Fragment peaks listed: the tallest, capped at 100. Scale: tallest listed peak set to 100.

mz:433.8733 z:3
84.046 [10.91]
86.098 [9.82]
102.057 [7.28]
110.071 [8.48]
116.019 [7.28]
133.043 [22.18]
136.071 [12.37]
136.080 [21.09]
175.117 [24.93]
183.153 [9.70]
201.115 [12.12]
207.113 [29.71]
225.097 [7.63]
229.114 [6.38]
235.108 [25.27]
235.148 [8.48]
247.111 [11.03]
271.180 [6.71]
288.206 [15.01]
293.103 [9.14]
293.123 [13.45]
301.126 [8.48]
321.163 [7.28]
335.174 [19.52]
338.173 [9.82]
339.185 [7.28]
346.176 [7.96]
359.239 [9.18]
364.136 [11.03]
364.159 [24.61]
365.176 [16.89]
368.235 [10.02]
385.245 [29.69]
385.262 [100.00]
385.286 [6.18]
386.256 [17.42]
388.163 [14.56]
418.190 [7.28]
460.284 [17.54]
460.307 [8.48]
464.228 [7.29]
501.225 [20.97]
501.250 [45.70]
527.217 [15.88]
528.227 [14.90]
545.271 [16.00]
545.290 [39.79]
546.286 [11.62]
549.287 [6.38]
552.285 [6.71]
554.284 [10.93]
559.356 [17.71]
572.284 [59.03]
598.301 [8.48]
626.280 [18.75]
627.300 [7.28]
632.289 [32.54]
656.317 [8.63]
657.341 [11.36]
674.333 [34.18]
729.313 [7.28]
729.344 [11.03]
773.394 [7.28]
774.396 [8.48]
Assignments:
imm(E-H2O)	84.046
imm(L/I)	86.098
imm(E)	102.057
imm(C(cam))	133.043
y1	175.117
a2	207.113
b2	235.108
y2-NH3	271.180
y2	288.206
b3	364.159
y3-NH3	368.235
y3	385.262
b4	527.217
y4	545.290
b5	626.280
y5-H2O	656.317
y5	674.333
y6	773.394
Peptide: AYEYVEC[Carbamidomethyl]PIR
Certainty: near certain, 99%
Formula: C58H86N14O18S | Monoisotopic mass: 1298.5965 Da | Precursor error: +1.2 ppm | Explained intensity: 39% | Backbone bonds with an ion: 8 of 9 | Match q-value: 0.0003 | Species: Homo sapiens | Measured neutral mass: 1298.598 Da

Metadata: Biological source: Homo sapiens. Sample details: material: induced pluripotent stem cells; strain: 32R1-P32. Digested with trypsin. The spectra were recorded on TripleTOF 5600.